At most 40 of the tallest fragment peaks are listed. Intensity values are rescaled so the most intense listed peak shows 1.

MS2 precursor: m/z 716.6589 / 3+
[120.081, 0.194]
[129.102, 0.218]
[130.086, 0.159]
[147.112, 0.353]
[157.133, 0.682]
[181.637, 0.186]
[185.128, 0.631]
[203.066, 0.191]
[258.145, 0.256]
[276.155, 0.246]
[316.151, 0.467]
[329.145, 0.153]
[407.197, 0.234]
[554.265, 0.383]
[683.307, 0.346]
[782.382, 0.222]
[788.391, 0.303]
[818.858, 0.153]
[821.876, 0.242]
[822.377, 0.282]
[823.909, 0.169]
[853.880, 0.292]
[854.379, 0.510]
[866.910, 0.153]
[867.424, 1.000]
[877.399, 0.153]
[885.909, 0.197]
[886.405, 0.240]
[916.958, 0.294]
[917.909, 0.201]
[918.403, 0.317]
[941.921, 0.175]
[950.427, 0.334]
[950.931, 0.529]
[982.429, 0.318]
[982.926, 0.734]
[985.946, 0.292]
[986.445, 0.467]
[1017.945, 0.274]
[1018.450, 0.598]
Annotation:
120.081 → Imm-F
129.102 → y1-H2O
130.086 → y1-NH3
147.112 → y1
157.133 → a2
185.128 → b2
258.145 → y2-H2O
276.155 → y2
329.145 → int AEQ
407.197 → y3
554.265 → y4
683.307 → y5
782.382 → y6
821.876 → y13-CH4SO++
822.377 → y13-CH4SO++ iso1
853.880 → y13++
854.379 → y13++ iso1
885.909 → y14-CH4SO++
886.405 → y14-CH4SO++ iso1
917.909 → y14++
918.403 → y14++ iso1
950.427 → y15-CH4SO++
950.931 → y15-CH4SO++ iso1
982.429 → y15++
982.926 → y15++ iso1
985.946 → y16-CH4SO++
986.445 → y16-CH4SO++ iso1
1017.945 → y16++
1018.450 → y16++ iso1
Ranking:
1. LAEQAERYEEM(ox)VEFMEK [almost certain]
Modifications: oxidation on M11 | Formula: C92H142N22O33S2 | Calculated monoisotopic mass: 2146.9551 Da | Mass error: -0.1 ppm | Matched intensity: 75% | Cleavages seen: 10 of 16 | Measured neutral mass: 2146.955 Da

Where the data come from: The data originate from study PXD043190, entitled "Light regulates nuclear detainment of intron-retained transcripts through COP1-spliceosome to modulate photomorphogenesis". Sample: Arabidopsis thaliana. Sample details: genotype: DCS3 overexpression (HA tag); treatment: immunoprecipitation bait DCS3 (HA tag). Cleavage enzyme: trypsin. Instrument used: Orbitrap Fusion. Fragmentation used: HCD.